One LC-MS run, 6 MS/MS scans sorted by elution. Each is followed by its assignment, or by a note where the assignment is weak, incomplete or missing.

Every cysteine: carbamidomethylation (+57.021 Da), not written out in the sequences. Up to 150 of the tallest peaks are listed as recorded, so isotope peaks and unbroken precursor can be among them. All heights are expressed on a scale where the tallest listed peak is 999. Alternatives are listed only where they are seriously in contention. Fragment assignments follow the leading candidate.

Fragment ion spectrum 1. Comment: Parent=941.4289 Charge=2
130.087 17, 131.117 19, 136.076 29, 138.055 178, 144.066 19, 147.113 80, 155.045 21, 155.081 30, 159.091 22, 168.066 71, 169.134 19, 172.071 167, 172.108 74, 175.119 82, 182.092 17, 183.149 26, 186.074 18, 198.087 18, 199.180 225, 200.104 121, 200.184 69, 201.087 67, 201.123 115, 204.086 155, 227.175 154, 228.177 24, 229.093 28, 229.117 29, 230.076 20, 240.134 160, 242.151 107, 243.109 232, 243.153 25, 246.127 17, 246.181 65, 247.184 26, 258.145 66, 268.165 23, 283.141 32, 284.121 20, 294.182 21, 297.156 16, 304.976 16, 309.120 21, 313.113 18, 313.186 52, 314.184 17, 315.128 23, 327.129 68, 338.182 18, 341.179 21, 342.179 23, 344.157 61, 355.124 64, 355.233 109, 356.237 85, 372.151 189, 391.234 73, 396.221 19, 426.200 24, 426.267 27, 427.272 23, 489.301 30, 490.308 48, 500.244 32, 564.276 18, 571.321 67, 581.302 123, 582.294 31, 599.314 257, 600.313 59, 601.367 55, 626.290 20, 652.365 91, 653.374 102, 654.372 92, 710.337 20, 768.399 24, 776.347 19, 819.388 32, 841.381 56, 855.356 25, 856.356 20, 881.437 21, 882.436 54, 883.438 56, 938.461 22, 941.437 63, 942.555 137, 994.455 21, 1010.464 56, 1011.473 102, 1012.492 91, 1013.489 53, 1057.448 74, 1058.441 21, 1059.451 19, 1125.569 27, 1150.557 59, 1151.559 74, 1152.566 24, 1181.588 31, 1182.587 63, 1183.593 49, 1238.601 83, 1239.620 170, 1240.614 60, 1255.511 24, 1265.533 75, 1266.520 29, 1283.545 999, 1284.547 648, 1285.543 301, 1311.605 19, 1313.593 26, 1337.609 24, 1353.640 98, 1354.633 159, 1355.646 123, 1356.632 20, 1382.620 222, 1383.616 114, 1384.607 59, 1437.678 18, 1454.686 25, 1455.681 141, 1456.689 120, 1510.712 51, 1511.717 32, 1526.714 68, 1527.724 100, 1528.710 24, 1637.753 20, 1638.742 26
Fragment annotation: no ion series assigned
Suggested sequence: unknown
Observed mass: 1880.843 Da

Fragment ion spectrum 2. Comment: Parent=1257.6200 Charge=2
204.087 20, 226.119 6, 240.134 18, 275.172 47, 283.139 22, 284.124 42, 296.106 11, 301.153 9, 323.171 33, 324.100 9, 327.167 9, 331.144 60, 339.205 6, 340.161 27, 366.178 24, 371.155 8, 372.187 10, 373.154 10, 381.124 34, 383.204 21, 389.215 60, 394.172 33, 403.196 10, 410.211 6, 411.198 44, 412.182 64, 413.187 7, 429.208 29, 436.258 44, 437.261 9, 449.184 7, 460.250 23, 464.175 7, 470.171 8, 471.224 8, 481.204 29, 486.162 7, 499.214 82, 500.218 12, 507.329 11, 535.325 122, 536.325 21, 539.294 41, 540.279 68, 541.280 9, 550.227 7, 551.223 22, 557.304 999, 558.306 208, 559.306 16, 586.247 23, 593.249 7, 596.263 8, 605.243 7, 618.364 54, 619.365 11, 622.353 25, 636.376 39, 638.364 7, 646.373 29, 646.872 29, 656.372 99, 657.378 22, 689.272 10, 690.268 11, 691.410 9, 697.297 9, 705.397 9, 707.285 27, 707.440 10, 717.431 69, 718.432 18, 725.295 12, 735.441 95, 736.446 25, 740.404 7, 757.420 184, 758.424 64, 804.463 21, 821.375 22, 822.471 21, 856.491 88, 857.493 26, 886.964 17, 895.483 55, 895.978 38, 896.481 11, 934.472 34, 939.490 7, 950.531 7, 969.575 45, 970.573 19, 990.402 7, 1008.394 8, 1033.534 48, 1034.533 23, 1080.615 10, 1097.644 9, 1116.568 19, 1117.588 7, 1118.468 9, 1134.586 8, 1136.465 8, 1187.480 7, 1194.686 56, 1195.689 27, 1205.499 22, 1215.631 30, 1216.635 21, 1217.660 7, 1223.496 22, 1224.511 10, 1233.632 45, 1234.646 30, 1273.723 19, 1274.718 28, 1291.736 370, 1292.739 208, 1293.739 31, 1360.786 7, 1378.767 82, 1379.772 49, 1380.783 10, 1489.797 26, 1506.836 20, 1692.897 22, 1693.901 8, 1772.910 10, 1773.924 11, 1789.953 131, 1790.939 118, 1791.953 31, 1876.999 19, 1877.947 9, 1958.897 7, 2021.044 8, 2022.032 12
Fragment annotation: 226.12 is PQ internal | 275.17 is y3 | 283.14 is PAN internal | 284.12 is PGE internal | 296.11 is CY-CO internal | 323.17 is PPQ internal | 324.10 is CY internal | 331.14 is b3 | 339.21 is PQL internal | 340.16 is PANG internal | 371.16 is SPGE internal | 372.19 is y4-NH3 | 381.12 is CYG internal | 389.22 is y4 | 411.20 is PANGA internal | 412.18 is PGEQ internal | 413.19 is PGEQ internal+i | 436.26 is PPQL internal | 437.26 is PPQL internal+i | 460.25 is y5 | 499.21 is PGEQS internal | 500.22 is PGEQS internal+i | 535.33 is PPQLV internal | 536.33 is PPQLV internal+i | 540.28 is y6-NH3 | 541.28 is y6-NH3+i | 551.22 is b5 | 557.30 is y6 | 558.31 is y6+i | 559.31 is y6+2i | 636.38 is PPQLVT internal | 646.37 is y13^2 | 646.87 is y13^2+i | 656.37 is y7 | 657.38 is y7+i | 697.30 is a7 | 707.29 is b7-H2O | 725.30 is b7 | 740.40 is y8-NH3 | 757.42 is y8 | 758.42 is y8+i | 856.49 is y9 | 857.49 is y9+i | 886.96 is y18-NH3^2 | 895.48 is y18^2 | 895.98 is y18^2+i | 896.48 is y18^2+2i | 969.58 is y10 | 970.57 is y10+i | 990.40 is b10-H2O | 1080.62 is y11-NH3 | 1097.64 is y11 | 1118.47 is b11-H2O | 1136.47 is b11 | 1194.69 is y12 | 1195.69 is y12+i | 1205.50 is b12-H2O | 1223.50 is b12 | 1273.72 is y13-H2O | 1274.72 is y13-NH3 | 1291.74 is y13 | 1292.74 is y13+i | 1293.74 is y13+2i | 1378.77 is y14 | 1379.77 is y14+i | 1380.78 is y14+2i | 1489.80 is y15-NH3 | 1506.84 is y15 | 1692.90 is y17 | 1693.90 is y17+i | 1772.91 is y18-NH3 | 1773.92 is y18-NH3+i | 1789.95 is y18 | 1877.00 is y19 | 2021.04 is y21 | 2022.03 is y21+i
Suggested sequence: GLCYGSSPGEQSPPQLVTVPANGAK
Assignment confidence: 75%
Observed mass: 2513.225 Da

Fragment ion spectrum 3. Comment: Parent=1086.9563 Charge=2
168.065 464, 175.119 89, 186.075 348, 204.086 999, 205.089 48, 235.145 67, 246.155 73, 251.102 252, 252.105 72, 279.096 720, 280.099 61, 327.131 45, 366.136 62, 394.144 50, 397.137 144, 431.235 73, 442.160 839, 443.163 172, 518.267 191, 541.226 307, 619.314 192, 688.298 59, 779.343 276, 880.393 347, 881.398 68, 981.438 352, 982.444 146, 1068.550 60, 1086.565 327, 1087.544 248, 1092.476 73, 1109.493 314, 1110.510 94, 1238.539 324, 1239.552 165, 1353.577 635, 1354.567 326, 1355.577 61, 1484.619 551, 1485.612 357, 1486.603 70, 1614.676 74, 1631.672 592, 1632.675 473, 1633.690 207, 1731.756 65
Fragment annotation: 175.12 is y1 | 246.16 is y2 | 251.10 is a2 | 252.11 is a2+i | 279.10 is b2 | 280.10 is b2+i | 327.13 is YY internal | 394.14 is FMD internal | 431.24 is y4 | 442.16 is b3 | 443.16 is b3+i | 518.27 is y5 | 541.23 is b4 | 619.31 is y6 | 688.30 is b5 | 779.34 is y7 | 880.39 is y8 | 881.40 is y8+i | 981.44 is y9 | 982.44 is y9+i | 1092.48 is y10-NH3 | 1109.49 is y10 | 1238.54 is y11 | 1239.55 is y11+i | 1353.58 is y12 | 1484.62 is y13 | 1485.61 is y13+i | 1486.60 is y13+2i | 1631.67 is y14 | 1632.68 is y14+i | 1633.69 is y14+2i
Suggested sequence: DYYVFMDEQTTCTSGQAR with an M+1 precursor
Assignment confidence: 99%
Organism: Dreissena polymorpha
Observed mass: 2171.898 Da (M+1 peak)

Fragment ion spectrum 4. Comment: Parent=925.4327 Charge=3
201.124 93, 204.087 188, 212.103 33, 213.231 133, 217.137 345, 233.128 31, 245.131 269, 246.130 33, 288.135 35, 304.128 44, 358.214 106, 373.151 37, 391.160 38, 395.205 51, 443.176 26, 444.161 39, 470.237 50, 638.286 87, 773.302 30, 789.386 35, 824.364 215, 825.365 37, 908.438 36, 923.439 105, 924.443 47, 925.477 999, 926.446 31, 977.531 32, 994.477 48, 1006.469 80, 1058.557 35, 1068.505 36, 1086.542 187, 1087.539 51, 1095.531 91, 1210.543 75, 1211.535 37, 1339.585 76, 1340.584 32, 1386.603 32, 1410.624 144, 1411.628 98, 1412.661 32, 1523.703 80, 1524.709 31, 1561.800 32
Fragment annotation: 217.14 is a2 | 245.13 is b2 | 358.21 is b3 | 395.21 is y3 | 638.29 is y5 | 824.36 is y6 | 825.37 is y6+i | 923.44 is y7 | 924.44 is y7+i | 994.48 is y8 | 1095.53 is y9 | 1210.54 is y10 | 1339.59 is y11 | 1340.58 is y11+i | 1410.62 is y12 | 1411.63 is y12+i | 1523.70 is y13 | 1524.71 is y13+i
Suggested sequence: MLLVDNN(+0.98)GQHQIAEDTAVWNEGYR
Assignment confidence: 65%
Competing matches: MLLVDN(+0.98)NGQHQIAEDTAVWNEGYR, 15%
Observed mass: 2773.276 Da

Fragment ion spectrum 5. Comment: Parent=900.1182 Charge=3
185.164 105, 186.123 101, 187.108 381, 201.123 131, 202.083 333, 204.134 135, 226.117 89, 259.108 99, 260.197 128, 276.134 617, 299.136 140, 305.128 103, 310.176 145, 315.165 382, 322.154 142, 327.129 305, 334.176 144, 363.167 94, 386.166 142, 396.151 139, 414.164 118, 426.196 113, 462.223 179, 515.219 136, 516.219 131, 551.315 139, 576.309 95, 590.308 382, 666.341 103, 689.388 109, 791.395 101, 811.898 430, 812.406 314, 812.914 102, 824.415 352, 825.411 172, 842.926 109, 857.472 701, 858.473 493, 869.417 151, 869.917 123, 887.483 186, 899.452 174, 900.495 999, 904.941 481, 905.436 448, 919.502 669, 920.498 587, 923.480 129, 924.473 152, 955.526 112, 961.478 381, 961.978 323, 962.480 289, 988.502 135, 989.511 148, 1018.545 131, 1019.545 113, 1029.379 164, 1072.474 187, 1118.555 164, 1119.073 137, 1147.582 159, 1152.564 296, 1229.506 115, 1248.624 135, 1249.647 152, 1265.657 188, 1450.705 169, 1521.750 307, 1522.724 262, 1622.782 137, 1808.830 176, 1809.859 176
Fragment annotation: 187.11 is b2 | 310.18 is y2 | 315.17 is SNL internal | 334.18 is b3 | 363.17 is FQS internal | 551.32 is y4 | 666.34 is y5 | 811.90 is y14^2 | 812.41 is y14^2+i | 812.91 is y14^2+2i | 869.42 is y15^2 | 869.92 is y15^2+i | 904.94 is y16^2 | 905.44 is y16^2+i | 919.50 is y7 | 920.50 is y7+i | 961.48 is y17^2 | 961.98 is y17^2+i | 962.48 is y17^2+2i | 1118.56 is y20^2 | 1521.75 is y13 | 1622.78 is y14 | 1808.83 is y16
Suggested sequence: SVFQSNLLADTGSETEVPRDLQYK with an M+1 precursor
Assignment confidence: 98%
Observed mass: 2697.333 Da (M+1 peak)

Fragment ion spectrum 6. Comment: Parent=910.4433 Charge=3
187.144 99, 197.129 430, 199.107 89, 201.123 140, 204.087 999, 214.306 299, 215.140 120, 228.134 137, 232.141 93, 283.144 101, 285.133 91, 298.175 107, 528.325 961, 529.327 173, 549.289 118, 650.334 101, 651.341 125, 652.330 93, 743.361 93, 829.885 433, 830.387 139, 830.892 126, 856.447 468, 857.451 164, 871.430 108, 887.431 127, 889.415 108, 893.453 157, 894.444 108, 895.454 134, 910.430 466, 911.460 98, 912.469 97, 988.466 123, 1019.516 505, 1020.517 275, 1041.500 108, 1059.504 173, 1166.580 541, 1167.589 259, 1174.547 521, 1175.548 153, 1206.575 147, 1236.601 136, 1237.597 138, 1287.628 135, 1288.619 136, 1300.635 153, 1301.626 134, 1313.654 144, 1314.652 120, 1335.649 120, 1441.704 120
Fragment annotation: 528.33 is y4 | 529.33 is y4+i | 743.36 is b6 | 856.45 is b7 | 857.45 is b7+i | 887.43 is y7 | 988.47 is y8 | 1019.52 is b8 | 1020.52 is b8+i | 1041.50 is y9-H2O | 1059.50 is y9 | 1166.58 is b9 | 1167.59 is b9+i | 1174.55 is y10 | 1175.55 is y10+i | 1287.63 is y11 | 1313.65 is b10 | 1314.65 is b10+i | 1441.70 is b11
Suggested sequence: NTREELLYFFQLDATDEDPQKR with an M+1 precursor
Assignment confidence: 95%
Organism: Dreissena polymorpha
Observed mass: 2728.308 Da (M+1 peak)

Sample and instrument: Organism: Dreissena polymorpha. Digestion was done with trypsin. The instrument was Q Exactive HF.